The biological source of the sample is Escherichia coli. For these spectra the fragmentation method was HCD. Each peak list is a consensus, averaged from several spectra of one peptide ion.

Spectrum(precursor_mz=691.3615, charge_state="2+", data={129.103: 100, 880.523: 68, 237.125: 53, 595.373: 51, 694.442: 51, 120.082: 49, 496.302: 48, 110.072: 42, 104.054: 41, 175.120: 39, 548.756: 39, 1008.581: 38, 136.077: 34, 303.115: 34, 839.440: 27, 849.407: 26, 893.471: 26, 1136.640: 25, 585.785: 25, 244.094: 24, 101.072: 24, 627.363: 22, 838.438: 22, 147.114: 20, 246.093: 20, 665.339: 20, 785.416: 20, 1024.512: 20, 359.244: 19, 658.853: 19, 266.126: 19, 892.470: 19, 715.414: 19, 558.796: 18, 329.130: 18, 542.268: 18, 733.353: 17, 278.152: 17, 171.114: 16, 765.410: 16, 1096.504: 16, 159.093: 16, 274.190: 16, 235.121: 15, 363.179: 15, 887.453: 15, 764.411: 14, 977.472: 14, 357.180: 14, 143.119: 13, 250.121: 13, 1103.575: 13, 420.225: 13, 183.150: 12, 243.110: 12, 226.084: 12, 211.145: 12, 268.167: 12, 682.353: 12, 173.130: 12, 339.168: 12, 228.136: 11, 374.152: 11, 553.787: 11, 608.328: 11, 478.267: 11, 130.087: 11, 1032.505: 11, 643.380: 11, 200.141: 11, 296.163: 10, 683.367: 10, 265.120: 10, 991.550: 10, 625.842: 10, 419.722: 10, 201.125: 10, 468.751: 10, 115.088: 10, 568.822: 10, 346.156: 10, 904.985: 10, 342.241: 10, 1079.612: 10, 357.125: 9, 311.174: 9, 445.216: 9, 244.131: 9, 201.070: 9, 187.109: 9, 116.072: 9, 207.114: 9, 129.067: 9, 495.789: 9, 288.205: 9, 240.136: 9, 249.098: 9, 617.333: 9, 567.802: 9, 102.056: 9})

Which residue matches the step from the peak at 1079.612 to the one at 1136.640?
The gap equals 57.028 and corresponds to glycine (G), which has a residue mass of 57.021.

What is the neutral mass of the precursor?
The expression (m/z − 1.00728) × 2 evaluates to 1380.708 Da.

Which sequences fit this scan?
MNGAQWVVHALR
P(correct): 0.99
Alternatives: none close

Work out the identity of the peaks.
101.072: imm Q, 104.054: imm M, 110.072: imm H, 159.093: imm W, 175.120: y1, 243.110: internal-NGA, 246.093: b2, 288.205: y2, 303.115: b3, 346.156: a4, 357.125: b4-NH3, 359.244: y3, 374.152: b4, 496.302: y4, 568.822: y10(2+), 595.373: y5, 617.333: y11-NH3(2+), 625.842: y11(2+), 694.442: y6, 880.523: y7, 991.550: y8-NH3, 1008.581: y8, 1079.612: y9, 1136.640: y10

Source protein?
Putative acetolactate synthase isozyme 2 large subunit (ilvG, P0DP89), residues 1 to 12.

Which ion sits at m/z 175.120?
You are looking at y1 at m/z 175.120, which corresponds to the last residue (R), charge 1+.